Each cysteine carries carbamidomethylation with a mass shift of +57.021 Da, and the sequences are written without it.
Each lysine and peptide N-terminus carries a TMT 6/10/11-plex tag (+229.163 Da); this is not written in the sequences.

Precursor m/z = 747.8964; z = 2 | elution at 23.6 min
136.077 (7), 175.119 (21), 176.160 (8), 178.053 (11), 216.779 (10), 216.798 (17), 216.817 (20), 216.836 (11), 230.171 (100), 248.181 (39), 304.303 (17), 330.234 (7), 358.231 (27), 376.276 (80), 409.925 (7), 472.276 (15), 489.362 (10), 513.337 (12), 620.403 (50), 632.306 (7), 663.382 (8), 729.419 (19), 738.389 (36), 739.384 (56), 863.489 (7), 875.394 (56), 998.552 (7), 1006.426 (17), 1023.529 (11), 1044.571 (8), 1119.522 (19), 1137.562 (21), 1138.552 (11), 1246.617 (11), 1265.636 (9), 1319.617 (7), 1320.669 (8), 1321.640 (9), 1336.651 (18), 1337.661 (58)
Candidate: QNCQDMIK 0.99
Mods: only the fixed ones | Molecular formula: C56[13C]8H109N15[15N]2O19S2 | Monoisotopic mass: 1493.7736 Da | Mass error: +3.1 ppm | Explained intensity: 55% | Bonds covered: 6 of 7 | Residues the ladder does not order: Q4-D5
Peaks accounted for:
tag ion 230.171
a1 330.234
b1 358.231
y1 376.276
b2 472.276
y2 489.362
y3 620.403
b3 632.306
parent-NH3++ 739.384
y5 863.489
b5 875.394
b6 1006.426
y6 1023.529
b7 1119.522
y7 1137.562

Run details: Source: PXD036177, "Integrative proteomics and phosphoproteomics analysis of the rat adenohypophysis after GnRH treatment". Species sampled: Rattus norvegicus. Adenohypophysis lysed in 8 M urea, reduced, alkylated, trypsin digested, TMT labelled, high-pH reverse-phase fractionated, IMAC phosphopeptide enrichment; EASY-nLC 1200 nanoLC coupled to Q Exactive HF-X, DDA, MaxQuant. Sample details: material: adenohypophysis; multiplexed conditions: negative control and GnRH (gonadorelin) treated. The proteins underwent trypsin digestion. Fragmentation was carried out by HCD.